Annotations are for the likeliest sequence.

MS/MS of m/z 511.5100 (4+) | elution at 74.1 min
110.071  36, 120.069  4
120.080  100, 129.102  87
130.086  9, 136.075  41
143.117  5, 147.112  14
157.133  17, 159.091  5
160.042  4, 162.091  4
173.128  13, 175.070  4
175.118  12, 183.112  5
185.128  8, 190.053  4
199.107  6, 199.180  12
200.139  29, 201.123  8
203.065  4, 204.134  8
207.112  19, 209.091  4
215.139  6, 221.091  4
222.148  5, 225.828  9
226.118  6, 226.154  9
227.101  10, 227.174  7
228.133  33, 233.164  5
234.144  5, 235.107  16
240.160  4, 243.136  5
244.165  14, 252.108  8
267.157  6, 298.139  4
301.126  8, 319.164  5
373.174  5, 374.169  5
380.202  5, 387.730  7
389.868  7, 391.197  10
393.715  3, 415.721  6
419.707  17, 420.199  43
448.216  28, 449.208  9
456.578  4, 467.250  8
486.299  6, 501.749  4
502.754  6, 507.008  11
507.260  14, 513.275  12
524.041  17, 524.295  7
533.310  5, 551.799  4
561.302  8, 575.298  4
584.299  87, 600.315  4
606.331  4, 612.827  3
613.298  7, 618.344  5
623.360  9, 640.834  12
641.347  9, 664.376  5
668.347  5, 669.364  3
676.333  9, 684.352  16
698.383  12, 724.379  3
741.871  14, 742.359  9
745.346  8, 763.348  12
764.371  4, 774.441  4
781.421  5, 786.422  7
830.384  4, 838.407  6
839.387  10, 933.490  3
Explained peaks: immonium H = 110.071, immonium F = 120.080, a1 = 129.102, y1-NH3 = 130.086, immonium Y = 136.075, y1 = 147.112, internal SL-CO = 173.128, internal DS-CO = 175.070, internal SL-H2O = 183.112, a2 = 200.139, internal SL = 201.123, internal DS = 203.065, internal AY-CO = 207.112, internal YG = 221.091, y2-H2O = 226.154, b2 = 228.133, internal AY = 235.107, y2 = 244.165, internal HN = 252.108, internal YH = 301.126, internal HNK = 380.202, y9+++ = 389.868, b3 = 391.197, y6++ = 393.715, b4 = 448.216, y11+++ = 456.578, y7++ = 467.250, y4 = 486.299, p-H2O++++ = 507.008, p-NH3++++ = 507.260, a5 = 533.310, b5 = 561.302, y9-H2O++ = 575.298, y9++ = 584.299, y5-NH3 = 606.331, y5 = 623.360, y10++ = 640.834, b6 = 676.333, y11++ = 684.352, y12++ = 741.871, b7-H2O = 745.346, y6 = 786.422, y7 = 933.490
Plausible peptides:
- (cam)-VAYGIDSLFSFYHNKPK (0.70)
Measured neutral mass: 2042.011 Da

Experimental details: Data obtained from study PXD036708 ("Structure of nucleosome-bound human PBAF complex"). The origin of the sample is Homo sapiens. Sample conditions: strain: Expi293F; material: purified recombinant PBAF complex bound to acetylated nucleosome; treatment: DSS cross-linking with ADP-BeF3. The protease used was trypsin. Note that the data were acquired on Q Exactive with HCD fragmentation.